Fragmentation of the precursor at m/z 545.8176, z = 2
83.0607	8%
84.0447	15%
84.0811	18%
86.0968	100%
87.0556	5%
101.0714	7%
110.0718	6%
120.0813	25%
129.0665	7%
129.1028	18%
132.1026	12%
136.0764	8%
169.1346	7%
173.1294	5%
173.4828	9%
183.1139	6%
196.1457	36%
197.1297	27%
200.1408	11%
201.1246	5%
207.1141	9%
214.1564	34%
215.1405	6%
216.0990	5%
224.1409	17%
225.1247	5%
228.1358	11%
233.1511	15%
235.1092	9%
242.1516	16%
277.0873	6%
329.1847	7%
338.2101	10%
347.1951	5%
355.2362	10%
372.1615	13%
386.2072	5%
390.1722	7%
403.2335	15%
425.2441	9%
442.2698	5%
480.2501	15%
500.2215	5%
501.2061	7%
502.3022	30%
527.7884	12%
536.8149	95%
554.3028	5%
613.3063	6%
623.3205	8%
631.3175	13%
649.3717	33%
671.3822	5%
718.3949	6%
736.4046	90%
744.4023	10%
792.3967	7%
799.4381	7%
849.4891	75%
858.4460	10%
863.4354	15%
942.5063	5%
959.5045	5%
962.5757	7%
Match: QLLSFVRDL
Estimated confidence: almost certain
Modified residues: none
Theoretical neutral mass: 1089.6182 Da
Error: +2.2 ppm
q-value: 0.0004
Protein: Transferrin receptor protein 1 (TFRC, P02786)
Protein positions: 617-625
Protein's organism: Homo sapiens
Neutral mass: 1089.621 Da
Residues whose order the peaks leave open: R7-D8
Assigned peaks:
- imm. L/I, 86.0968
- parent-H2O^2+, 536.8149
- y6, 736.4046
- y7, 849.4891
- a2, 214.1564
- y5, 649.3717
- y4, 502.3022
- imm. F, 120.0813
- b2-H2O, 224.1409
- b2, 242.1516
- imm. Q-NH3, 84.0447
- y3, 403.2335
- y1, 132.1026
- b3-NH3, 338.2101
- b3, 355.2362
- y7^2+, 425.2441
- int. SF-CO, 207.1141
- int. SF, 235.1092
- y8, 962.5757
- a1, 101.0714
- int. LS-H2O, 183.1139
- y6-H2O, 718.3949
- b2-NH3, 225.1247
- y3-NH3, 386.2072
- b8-NH3, 942.5063
- int. LS-CO, 173.1294
- int. LS, 201.1246
- b6-NH3, 671.3822
- b4, 442.2698

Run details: Species: Homo sapiens. Sample conditions: run type: fraction series; strain: SK-N-MC expressing HLA-A*02:01; material: cells; health: Ewing sarcoma; treatment: interferon gamma; dose: 100 IU/mL; time: 24 h; extract: HLA class I peptides (bb7.2 immunoprecipitation); fraction: 8. The peptides under study were measured in the absence of a protease digestion step. Acquisition: HCD on Orbitrap Fusion.